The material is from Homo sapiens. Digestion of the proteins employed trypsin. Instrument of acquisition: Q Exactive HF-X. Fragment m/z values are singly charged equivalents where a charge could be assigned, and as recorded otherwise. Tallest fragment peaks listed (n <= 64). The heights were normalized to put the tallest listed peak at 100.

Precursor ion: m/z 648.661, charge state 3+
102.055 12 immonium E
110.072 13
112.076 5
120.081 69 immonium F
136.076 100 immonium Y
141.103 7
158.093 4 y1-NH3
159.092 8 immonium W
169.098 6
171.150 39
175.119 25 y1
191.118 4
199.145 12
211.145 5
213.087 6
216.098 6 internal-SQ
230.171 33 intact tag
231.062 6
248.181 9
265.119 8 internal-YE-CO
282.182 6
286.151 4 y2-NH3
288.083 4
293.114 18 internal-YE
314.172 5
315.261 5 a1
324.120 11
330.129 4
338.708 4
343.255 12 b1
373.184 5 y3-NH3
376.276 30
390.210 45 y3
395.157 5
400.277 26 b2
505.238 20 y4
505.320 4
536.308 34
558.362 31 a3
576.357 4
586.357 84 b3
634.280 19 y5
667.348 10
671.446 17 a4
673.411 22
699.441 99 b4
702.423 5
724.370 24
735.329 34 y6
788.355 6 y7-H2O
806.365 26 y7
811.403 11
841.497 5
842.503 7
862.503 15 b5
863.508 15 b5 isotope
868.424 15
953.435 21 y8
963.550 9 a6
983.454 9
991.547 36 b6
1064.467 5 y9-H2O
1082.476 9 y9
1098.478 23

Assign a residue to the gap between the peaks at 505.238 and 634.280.
Gap of 129.042 observed, consistent with residue mass 129.043 for glutamate (E).

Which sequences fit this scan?
1) [+229.1629]-LGWIYEFATEDSQR, 0.99

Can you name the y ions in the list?
y1, y3, y4, y5, y6, y7, y8 and y9.